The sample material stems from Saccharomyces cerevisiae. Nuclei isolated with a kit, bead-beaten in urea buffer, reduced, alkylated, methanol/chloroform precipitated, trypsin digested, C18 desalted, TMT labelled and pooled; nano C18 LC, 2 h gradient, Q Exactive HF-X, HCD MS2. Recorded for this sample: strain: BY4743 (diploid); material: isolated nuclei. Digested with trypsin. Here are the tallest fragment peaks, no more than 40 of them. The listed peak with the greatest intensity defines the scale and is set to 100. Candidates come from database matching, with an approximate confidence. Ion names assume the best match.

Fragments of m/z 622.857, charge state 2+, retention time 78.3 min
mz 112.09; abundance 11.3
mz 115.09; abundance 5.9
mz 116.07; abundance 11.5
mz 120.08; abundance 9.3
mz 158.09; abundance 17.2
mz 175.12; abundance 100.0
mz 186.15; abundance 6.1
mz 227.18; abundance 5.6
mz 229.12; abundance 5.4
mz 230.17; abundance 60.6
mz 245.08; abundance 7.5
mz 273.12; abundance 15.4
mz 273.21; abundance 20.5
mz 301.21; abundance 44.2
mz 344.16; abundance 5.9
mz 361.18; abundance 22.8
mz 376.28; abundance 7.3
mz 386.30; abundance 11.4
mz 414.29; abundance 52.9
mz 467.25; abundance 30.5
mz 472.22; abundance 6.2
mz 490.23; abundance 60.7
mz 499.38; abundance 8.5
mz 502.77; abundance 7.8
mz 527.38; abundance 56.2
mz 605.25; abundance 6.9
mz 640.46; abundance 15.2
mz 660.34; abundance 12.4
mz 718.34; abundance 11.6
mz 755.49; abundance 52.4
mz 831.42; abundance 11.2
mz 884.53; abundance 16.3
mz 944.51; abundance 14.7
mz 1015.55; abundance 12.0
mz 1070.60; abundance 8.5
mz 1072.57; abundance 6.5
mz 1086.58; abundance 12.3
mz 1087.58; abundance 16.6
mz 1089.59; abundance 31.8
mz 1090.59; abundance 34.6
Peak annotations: 175.12 y1, 361.18 y3, 490.23 y4, 605.25 y5, 718.34 y6, 831.42 y7, 944.51 y8, 301.21 b1, 414.29 b2, 527.38 b3, 640.46 b4, 755.49 b5, 884.53 b6, 1070.60 b8, 158.09 y1-NH3, 273.12 y2-NH3, 344.16 y3-NH3, 472.22 y4-H2O, 273.21 a1, 386.30 a2, 499.38 a3, 227.18 internal LI, 229.12 internal ID, 245.08 internal DE, 112.09 Imm-R-NH3, 230.17 whole tag
Potential peptides: {"[+229.1629]-ALIIDEADR": "near certain"}
Modified residues: a TMT 6/10/11-plex tag on the N-terminus
Cleavages seen: 7 of 8
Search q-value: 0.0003
Protein: ATP-dependent RNA helicase HAS1 (HAS1, Q03532)
Position in protein: 192-200